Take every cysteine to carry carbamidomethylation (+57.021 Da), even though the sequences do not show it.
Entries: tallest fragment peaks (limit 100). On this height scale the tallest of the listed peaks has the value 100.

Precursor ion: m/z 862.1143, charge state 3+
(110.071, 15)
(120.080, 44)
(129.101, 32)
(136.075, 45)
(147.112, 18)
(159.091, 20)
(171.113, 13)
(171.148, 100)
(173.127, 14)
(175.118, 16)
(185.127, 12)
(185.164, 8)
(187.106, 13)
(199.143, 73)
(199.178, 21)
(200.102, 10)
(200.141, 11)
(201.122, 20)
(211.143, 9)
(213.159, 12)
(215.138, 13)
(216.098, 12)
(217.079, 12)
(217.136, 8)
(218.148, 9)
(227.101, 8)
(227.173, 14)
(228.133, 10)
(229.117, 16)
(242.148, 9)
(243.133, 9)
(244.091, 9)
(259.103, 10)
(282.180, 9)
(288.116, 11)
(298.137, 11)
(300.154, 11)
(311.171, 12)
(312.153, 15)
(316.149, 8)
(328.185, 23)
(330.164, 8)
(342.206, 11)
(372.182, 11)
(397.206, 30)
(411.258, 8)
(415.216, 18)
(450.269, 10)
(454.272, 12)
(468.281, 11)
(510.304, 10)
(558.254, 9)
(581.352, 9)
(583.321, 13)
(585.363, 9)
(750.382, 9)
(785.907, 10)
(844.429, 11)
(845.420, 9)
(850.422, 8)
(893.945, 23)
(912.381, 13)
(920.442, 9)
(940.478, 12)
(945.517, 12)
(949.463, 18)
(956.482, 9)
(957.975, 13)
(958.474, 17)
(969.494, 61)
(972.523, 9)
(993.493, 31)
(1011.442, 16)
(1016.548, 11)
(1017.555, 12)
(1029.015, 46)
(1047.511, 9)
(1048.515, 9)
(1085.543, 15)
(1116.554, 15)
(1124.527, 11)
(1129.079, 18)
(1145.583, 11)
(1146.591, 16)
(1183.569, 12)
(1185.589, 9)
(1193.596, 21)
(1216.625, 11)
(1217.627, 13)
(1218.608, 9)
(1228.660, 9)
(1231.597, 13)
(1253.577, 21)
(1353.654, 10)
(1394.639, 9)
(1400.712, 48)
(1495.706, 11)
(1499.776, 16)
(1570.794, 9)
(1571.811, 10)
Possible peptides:
1) VVESIAAQSEAVGDQFEKIEHVAK (prob. 0.99)
Modifications: none; Calculated monoisotopic mass: 2583.3180 Da; Share of listed intensity explained: 57%; Backbone bonds with an ion: 16 of 23; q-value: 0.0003; Observed mass: 2583.321 Da; Residues the ladder does not order: G13-D14, Q15-I19, H21-V22
Interpreted peaks: immonium H 110.071, immonium F 120.080, y1-H2O 129.101, y1 147.112, internal AV 171.113, a2 171.148, internal IA 185.127, b2 199.143, internal AQ 200.102, y2-NH3 201.122, internal IE-CO 215.138, internal QS 216.098, internal ES 217.079, y2 218.148, internal AVG 228.133, internal VE 229.117, internal IE 243.133, internal DQ 244.091, internal SEA 288.116, internal VES-H2O 298.137, internal EAV 300.154, internal ESI-H2O 312.153, internal VES 316.149, b3 328.185, internal ESI 330.164, b4-H2O 397.206, b4 415.216, y4 454.272, y5 583.321, y13(2+) 750.382, y14(2+) 785.907, y15(2+) 850.422, y16(2+) 893.945, y17-NH3(2+) 949.463, y17(2+) 957.975, y17(2+) M+1 958.474, y18(2+) 993.493, y19(2+) 1029.015, b11 1085.543, y21(2+) 1129.079, y22(2+) 1193.596, y10 1228.660, y12 1400.712, y13 1499.776, y14 1570.794, y14 M+1 1571.811

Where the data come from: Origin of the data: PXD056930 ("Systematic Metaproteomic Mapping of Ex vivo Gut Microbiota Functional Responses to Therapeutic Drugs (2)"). Experimental condition: organism: human gut metagenome; material: feces (ex vivo cultured gut microbiota). Proteins were subjected to digestion with trypsin. These are HCD spectra acquired on Orbitrap Exploris 480.